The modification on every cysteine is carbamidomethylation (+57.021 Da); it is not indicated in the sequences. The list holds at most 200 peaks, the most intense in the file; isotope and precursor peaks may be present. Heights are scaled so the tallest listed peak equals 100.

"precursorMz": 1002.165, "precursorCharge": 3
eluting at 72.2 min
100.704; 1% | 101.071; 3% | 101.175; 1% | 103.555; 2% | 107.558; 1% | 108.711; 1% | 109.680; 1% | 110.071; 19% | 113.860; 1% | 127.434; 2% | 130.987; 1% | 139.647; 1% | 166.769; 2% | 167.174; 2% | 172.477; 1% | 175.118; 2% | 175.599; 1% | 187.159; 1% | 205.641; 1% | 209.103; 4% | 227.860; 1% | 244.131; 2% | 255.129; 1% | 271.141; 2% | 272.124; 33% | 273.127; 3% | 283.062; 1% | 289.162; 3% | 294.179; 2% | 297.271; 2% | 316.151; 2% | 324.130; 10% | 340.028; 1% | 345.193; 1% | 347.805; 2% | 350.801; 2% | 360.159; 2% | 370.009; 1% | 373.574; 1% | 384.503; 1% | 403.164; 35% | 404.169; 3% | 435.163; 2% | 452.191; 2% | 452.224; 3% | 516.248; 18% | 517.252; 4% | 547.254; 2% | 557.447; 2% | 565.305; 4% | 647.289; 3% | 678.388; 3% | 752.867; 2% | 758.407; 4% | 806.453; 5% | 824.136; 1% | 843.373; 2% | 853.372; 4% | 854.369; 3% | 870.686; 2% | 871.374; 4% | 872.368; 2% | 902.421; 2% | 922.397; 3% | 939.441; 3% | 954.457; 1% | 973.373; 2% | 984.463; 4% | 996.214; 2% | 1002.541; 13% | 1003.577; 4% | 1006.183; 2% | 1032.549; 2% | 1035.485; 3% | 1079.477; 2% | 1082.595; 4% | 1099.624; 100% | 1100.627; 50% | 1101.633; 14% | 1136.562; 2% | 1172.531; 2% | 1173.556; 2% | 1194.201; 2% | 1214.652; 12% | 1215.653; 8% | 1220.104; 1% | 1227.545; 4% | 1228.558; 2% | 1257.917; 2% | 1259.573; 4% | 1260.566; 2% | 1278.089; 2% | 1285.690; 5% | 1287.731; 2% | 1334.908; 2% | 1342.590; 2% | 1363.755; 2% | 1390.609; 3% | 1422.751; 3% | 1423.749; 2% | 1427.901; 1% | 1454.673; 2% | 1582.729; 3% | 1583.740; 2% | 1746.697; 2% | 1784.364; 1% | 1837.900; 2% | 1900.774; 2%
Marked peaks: [(101.07, "imm(Q)"), (110.07, "imm(H)"), (175.12, "y(1)"), (209.10, "int HA"), (244.13, "a(2)"), (272.12, "b(2)"), (273.13, "b(2) 13C"), (289.16, "y(2)"), (294.18, "int PPV"), (324.13, "int HAD"), (403.16, "b(3)"), (404.17, "b(3) 13C"), (452.19, "int QHAD"), (452.22, "y(3)"), (516.25, "b(4)"), (517.25, "b(4) 13C"), (565.31, "y(4)"), (647.29, "b(5)"), (678.39, "y(5)"), (806.45, "y(6)"), (853.37, "b(7)-H2O"), (854.37, "b(7)-H2O 13C"), (871.37, "b(7)"), (984.46, "b(8)"), (1082.60, "y(9)-NH3"), (1099.62, "y(9)"), (1100.63, "y(9) 13C"), (1101.63, "y(9) 13C2"), (1214.65, "y(10)"), (1215.65, "y(10) 13C"), (1227.55, "b(10)"), (1228.56, "b(10) 13C"), (1285.69, "y(11)"), (1422.75, "y(12)"), (1423.75, "y(12) 13C"), (1454.67, "b(12)"), (1582.73, "b(13)"), (1583.74, "b(13) 13C")]
Sequence: (carb)-DLMLMSHLQDNIQHADPPVQILYNR
Certainty: near certain, 99%
Modified residues: carbamylation on the N-terminus | Monoisotopic mass: 3003.4695 Da | Cleavages seen: 18 of 24 | Precursor neutral mass: 3003.473 Da | Stretches of unproven order: D1-L2, S6-H7, Q9-D10, N11-I12, P17-V19

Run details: This one is from Homo sapiens. The sample: clinical group: histologically normal; time: adult; material: CD4+ T cells; extract: basic reversed-phase peptide fractionation; method: basic reversed-phase fractionation, LTQ Orbitrap Velos; fraction: 14. The proteins had been digested by trypsin. MS/MS fragmentation: HCD.